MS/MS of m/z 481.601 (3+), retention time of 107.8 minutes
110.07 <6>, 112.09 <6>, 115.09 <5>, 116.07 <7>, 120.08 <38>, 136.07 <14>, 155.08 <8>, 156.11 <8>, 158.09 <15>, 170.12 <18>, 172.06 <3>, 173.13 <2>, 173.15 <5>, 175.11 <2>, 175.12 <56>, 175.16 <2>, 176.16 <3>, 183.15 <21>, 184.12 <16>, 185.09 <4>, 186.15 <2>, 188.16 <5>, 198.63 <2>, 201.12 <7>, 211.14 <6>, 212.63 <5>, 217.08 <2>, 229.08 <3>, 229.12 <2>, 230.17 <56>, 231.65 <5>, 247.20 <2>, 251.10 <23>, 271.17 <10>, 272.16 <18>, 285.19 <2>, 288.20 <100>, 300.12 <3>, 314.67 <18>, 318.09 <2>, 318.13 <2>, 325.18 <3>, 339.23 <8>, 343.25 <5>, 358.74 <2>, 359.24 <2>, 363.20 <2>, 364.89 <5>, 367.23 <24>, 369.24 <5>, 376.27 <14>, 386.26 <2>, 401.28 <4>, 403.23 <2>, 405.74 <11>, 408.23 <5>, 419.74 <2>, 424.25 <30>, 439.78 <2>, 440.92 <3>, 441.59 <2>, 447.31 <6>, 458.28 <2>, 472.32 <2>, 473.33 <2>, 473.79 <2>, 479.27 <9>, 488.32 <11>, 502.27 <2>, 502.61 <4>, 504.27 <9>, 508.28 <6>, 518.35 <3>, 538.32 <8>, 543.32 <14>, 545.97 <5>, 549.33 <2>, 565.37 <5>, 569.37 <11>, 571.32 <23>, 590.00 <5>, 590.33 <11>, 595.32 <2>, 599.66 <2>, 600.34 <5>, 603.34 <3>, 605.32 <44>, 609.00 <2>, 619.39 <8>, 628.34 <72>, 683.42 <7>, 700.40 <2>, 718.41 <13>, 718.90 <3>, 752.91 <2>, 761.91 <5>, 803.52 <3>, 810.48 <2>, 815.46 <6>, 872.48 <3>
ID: [TMT6plex]-HGFGPITTDIR (0.99)
PTMs: a TMT 6/10/11-plex tag on the N-terminus; Elemental formula: C62[13C]4H104N17[15N]O18; Theoretical neutral mass: 1441.7881 Da; Intensity explained: 66%; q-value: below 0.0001; Protein match: Mitochondrial peptide methionine sulfoxide reductase (Msra, Q923M1); Protein positions: 184-194; Order not shown by the fragments: none
Ions assigned: y2 at 288.20 | b4 at 628.34 | y1 at 175.12 | cleaved tag at 230.17 | y5 at 605.32 | immonium F at 120.08 | b2 at 424.25 | b1 at 367.23 | b3 at 571.32 | int(PI-CO) at 183.15 | b4++ at 314.67 | b1++ at 184.12 | y1-NH3 at 158.09 | a3 at 543.32 | y6 at 718.41 | y2-NH3 at 271.17 | y4 at 504.27 | int(GP) at 155.08 | a1 at 339.23 | int(DI-CO) at 201.12 | y7 at 815.46 | immonium R-NH3 at 112.09 | int(PI) at 211.14 | immonium H at 110.07 | a4 at 600.34 | y7++ at 408.23 | b2++ at 212.63 | int(TTD-H2O) at 300.12 | y8 at 872.48 | int(DI) at 229.12 | int(TTD) at 318.13 | int(TD) at 217.08 | b5++ at 363.20 | y6-H2O at 700.40 | y3 at 403.23 | b6++ at 419.74

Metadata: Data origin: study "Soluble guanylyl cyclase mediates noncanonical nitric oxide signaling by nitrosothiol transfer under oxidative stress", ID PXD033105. The study covers Mus musculus and Rattus norvegicus. The protein sample was treated with trypsin for digestion. The peptides were measured on Q Exactive HF.